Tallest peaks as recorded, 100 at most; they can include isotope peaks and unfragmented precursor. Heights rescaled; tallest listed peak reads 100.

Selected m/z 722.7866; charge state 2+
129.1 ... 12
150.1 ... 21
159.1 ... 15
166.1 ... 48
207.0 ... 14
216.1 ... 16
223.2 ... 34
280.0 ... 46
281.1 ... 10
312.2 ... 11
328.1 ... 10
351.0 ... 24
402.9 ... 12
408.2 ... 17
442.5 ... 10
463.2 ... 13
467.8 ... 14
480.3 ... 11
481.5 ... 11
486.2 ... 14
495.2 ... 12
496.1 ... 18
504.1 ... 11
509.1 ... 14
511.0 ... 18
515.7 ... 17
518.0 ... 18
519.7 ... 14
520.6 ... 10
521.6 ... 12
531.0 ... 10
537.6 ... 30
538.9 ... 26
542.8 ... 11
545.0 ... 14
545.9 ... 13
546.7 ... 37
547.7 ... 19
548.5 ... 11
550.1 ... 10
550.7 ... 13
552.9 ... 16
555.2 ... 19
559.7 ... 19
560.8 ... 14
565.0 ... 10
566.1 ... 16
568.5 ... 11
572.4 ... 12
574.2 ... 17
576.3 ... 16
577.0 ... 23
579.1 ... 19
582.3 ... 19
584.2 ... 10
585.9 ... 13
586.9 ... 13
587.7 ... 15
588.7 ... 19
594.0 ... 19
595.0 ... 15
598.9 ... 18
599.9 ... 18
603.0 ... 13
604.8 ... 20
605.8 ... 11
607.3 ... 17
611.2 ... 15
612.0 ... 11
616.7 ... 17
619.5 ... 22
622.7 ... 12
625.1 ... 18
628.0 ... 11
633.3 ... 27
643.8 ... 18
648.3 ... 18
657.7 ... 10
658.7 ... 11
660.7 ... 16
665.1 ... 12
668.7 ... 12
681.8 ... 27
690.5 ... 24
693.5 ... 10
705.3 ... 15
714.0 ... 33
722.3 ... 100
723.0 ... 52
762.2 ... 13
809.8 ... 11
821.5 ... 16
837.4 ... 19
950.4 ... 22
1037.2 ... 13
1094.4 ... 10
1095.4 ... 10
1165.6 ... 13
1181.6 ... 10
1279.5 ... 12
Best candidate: RMNSGSGMESGAGGM(+15.99), probability 99%
Mods: oxidation on M15
Elemental formula: C52H89N19O23S3
Theoretical neutral mass: 1443.5541 Da
Mass error: +3.2 ppm
Share of listed intensity explained: 20%
Neutral mass: 1443.559 Da
Order taken from the database: R1-S6
Fragment matches: y1+ 166.1, y3+ 280.0, y2+ 223.2, precursor-H2O++ 714.0, b6+ 633.3, b7+ 690.5, y4+ 351.0, b9+ 950.4, y5+ 408.2, b8+ 821.5, b12+ 1165.6, y6+ 495.2, b14+ 1279.5, a1+ 129.1, b11+ 1094.4

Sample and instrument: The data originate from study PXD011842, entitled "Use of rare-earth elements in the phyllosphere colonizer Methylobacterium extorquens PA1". This sample is of Methylorubrum extorquens PA1 origin. Experimental condition: strain: PA1; material: bacterial cells. Digest: trypsin. Tandem mass spectra were obtained on Orbitrap Fusion by means of HCD fragmentation. The fragment scans are low resolution (about ±0.5 m/z).